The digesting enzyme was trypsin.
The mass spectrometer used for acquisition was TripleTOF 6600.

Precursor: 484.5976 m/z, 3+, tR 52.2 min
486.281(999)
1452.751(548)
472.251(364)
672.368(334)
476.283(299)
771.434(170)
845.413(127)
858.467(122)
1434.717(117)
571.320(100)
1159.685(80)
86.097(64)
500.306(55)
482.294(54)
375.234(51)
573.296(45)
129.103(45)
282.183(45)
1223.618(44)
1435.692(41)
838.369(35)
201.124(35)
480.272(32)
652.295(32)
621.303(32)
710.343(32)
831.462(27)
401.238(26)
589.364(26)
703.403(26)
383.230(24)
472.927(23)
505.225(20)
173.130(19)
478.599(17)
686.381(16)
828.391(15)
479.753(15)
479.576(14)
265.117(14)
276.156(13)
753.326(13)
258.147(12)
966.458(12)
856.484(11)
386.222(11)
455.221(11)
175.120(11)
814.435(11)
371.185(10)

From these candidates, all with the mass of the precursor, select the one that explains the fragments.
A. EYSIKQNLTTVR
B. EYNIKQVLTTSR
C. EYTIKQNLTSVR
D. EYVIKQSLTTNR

A, peptide EYSIKQNLTTVR. Matched b and y ions per candidate: 7 for A, 2 for B, 2 for C and 2 for D.

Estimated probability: 0.99
Peak annotations: 86.097 is imm L/I | 175.120 is y1 | 265.117 is a2 | 375.234 is y3 | 476.283 is y4 | 478.599 is precursor-H2O^3 | 479.753 is b8-H2O^2 | 589.364 is y5 | 686.381 is y6-NH3 | 703.403 is y6 | 814.435 is y7-NH3 | 831.462 is y7 | 845.413 is b7-H2O | 1159.685 is y10
Likely interfering peptide: QTGTVKWFNDEK, 3+, precursor 484.91. Ions: 276.156 is y2 | 505.225 is y4 | 652.295 is y5 | 838.369 is y6 | 966.458 is y7